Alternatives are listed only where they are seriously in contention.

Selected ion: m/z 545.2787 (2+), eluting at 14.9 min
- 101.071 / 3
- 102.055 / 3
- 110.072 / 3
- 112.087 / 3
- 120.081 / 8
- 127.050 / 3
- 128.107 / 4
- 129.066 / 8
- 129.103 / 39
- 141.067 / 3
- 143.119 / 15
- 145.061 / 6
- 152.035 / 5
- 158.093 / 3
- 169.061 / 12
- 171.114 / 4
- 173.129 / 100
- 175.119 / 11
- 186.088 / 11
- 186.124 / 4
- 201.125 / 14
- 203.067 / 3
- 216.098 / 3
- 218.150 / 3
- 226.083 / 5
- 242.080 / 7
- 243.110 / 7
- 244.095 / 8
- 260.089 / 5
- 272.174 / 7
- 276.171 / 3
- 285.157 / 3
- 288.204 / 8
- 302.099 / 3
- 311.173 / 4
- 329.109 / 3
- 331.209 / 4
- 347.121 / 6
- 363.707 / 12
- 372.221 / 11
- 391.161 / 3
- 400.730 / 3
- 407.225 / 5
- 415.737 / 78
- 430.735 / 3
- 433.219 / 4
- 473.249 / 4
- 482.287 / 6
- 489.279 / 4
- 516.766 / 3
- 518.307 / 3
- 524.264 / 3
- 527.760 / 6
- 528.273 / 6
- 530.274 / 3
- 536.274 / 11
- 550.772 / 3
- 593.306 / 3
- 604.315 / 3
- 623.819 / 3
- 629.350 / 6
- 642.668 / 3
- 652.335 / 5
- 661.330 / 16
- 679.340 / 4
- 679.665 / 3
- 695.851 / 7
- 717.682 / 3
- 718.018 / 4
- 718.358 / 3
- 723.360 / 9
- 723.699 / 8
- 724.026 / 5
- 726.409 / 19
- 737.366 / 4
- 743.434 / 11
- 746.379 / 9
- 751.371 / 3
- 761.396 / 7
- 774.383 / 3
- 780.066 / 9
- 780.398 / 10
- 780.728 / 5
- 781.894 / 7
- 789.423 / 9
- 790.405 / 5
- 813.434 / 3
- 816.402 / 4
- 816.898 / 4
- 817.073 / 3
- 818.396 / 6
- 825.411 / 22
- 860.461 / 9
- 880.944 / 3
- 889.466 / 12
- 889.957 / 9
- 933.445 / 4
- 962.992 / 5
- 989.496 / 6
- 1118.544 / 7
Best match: GSDSPFARPR (confidence 0.99)
Elemental formula: C46H72N16O15; Calculated monoisotopic mass: 1088.5363 Da; Intensity explained: 29%; Bond coverage: 6 of 9; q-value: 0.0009; Protein match: Cell shape-determining protein MreB (mreB, A0A8S0W1K4); Protein positions: 90-99; Measured neutral mass: 1088.543 Da; Specificity: one end was not made by the enzyme; Order not fixed by the main ion series: P5-R8
Ion assignments: {"415.737": "y7++", "726.409": "y6-NH3", "363.707": "y6-NH3++", "372.221": "y6++", "536.274": "precursor-H2O++", "175.119": "y1", "743.434": "y6", "120.081": "immonium F", "272.174": "y2", "242.080": "b3-H2O", "629.350": "y5-NH3", "482.287": "y4-NH3", "347.121": "b4", "145.061": "b2", "407.225": "y7-NH3++", "260.089": "b3", "473.249": "y8++", "813.434": "y7-NH3", "112.087": "immonium R-NH3", "127.050": "b2-H2O", "329.109": "b4-H2O", "158.093": "y1-NH3", "516.766": "y9++"}

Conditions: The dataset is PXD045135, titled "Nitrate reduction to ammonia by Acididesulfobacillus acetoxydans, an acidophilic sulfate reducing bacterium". The sample analysed here came from Acididesulfobacillus acetoxydans. The protease here was trypsin. Instrument: Orbitrap Exploris 480, HCD.